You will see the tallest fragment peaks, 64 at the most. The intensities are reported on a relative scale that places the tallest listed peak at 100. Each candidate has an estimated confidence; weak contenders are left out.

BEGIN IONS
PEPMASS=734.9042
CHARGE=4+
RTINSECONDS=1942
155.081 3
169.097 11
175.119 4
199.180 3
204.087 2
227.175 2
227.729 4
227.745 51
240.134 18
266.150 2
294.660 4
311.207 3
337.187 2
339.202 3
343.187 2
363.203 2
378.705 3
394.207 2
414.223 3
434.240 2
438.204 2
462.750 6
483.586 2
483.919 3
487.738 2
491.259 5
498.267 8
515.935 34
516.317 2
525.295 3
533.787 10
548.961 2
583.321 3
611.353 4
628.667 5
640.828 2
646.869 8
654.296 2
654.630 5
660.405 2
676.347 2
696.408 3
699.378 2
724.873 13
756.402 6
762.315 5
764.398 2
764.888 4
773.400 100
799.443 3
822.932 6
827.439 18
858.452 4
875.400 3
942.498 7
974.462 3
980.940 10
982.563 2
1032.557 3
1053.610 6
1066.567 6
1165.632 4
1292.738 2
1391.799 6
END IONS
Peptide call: LLPPPAAGPPAAPAAVPPAAC[+57.0215]PPRPTAPASR, probability 90%
PTMs: carbamidomethylation on C21
Chemical formula: C133H214N38O35S
Monoisotopic mass: 2935.5855 Da
Backbone bonds with an ion: 13 of 30
Order taken from the database: P3-A7, G8-A11, P13-A14, A20-C21, P22-R24, P25-S30
Assignments: 175.119 y1 | 699.378 y7 | 525.295 y10²⁺ | 640.828 y12²⁺ | 676.347 y13²⁺ | 724.873 y14²⁺ | 483.586 y14³⁺ | 773.400 y15²⁺ | 515.935 y15³⁺ | 822.932 y16²⁺ | 548.961 y16³⁺ | 858.452 y17²⁺ | 942.498 y19²⁺ | 628.667 y19³⁺ | 227.175 b2 | 660.405 b7 | 982.563 b11 | 1053.610 b12 | 1292.738 b15 | 1391.799 b16 | 1032.557 y10-NH3 | 764.398 y15-H2O²⁺ | 764.888 y15-NH3²⁺ | 199.180 a2 | 155.081 GP internal | 169.097 PA internal | 240.134 PAA internal | 266.150 PPA internal | 337.187 PPAA internal | 339.202 PAAV internal | 363.203 PPPA internal | 394.207 PPAAG internal | 434.240 PPPAA internal | 491.259 PPPAAG internal | 483.919 y14³⁺ iso1

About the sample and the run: The digestion used trypsin. Fragmentation was carried out by HCD.